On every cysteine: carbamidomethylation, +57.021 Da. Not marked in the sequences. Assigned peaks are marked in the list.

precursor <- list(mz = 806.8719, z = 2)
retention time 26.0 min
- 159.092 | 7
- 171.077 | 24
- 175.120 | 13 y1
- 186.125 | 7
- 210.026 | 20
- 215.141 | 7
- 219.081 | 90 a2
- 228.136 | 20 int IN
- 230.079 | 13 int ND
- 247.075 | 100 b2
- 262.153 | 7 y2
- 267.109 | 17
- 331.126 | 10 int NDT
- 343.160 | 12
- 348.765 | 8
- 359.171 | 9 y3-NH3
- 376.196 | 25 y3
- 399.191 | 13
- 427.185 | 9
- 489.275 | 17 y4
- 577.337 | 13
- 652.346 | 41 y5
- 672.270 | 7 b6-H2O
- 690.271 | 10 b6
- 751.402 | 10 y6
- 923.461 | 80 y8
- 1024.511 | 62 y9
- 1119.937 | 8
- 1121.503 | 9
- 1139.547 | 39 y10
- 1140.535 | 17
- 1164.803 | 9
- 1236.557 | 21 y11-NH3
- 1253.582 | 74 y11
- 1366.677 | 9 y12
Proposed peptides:
  DMINDTN[Deamidated]GVYINSR [good]
Formula: C66H105N19O26S
Intensity explained: 79%
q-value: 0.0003

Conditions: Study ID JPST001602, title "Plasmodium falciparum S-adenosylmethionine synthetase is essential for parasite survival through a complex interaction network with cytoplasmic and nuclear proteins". Sample details: organism: Plasmodium falciparum; strain: NF54; extract: streptavidin pull-down of biotinylated proteins; method: nanoLC-MS/MS Orbitrap Exploris 480 DDA positive mode. Proteins were proteolysed with trypsin. Fragmented by HCD.